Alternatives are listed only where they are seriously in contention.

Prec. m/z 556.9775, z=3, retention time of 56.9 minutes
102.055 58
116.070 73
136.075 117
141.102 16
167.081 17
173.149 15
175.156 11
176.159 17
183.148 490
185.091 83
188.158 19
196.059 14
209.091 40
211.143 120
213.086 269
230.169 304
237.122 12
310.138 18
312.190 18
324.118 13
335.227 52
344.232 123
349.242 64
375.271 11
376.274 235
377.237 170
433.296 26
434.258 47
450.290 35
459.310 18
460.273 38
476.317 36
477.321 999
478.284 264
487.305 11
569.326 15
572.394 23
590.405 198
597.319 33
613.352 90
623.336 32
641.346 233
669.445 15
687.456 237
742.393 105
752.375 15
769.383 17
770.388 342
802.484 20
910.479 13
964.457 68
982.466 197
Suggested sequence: (tmt)-FTYEPDPITK(tmt) (99%)
Mass error: -4.2 ppm
Explained intensity: 92%
Taxon: Mus musculus
Observed mass: 1667.911 Da
Residues the ladder does not order: none
Peak identities: 376.274 = y1, 477.321 = y2, 590.405 = y3, 687.456 = y4, 344.232 = y4++, 802.484 = y5, 377.237 = b1, 478.284 = b2, 641.346 = b3, 770.388 = b4, 982.466 = b6, 459.310 = y2-H2O, 572.394 = y3-H2O, 669.445 = y4-H2O, 335.227 = y4-H2O++, 460.273 = b2-H2O, 623.336 = b3-H2O, 752.375 = b4-H2O, 964.457 = b6-H2O, 349.242 = a1, 450.290 = a2, 613.352 = a3, 742.393 = a4, 183.148 = int. PI-CO, 185.091 = int. PD-CO, 211.143 = int. PI, 213.086 = int. PD, 310.138 = int. PDP, 312.190 = int. PIT, 102.055 = imm. E, 136.075 = imm. Y, 230.169 = tag ion

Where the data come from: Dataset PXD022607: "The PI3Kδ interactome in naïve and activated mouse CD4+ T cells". This one is from Mus musculus. Conditions of this sample: material: CD4+ T cell blasts; extract: streptavidin affinity purification; mixed: p110δ-AviTag vs control pull-down, unstimulated vs TCR-stimulated. For digestion, trypsin was used. The instrument was Q Exactive Plus, and the fragmentation method was HCD.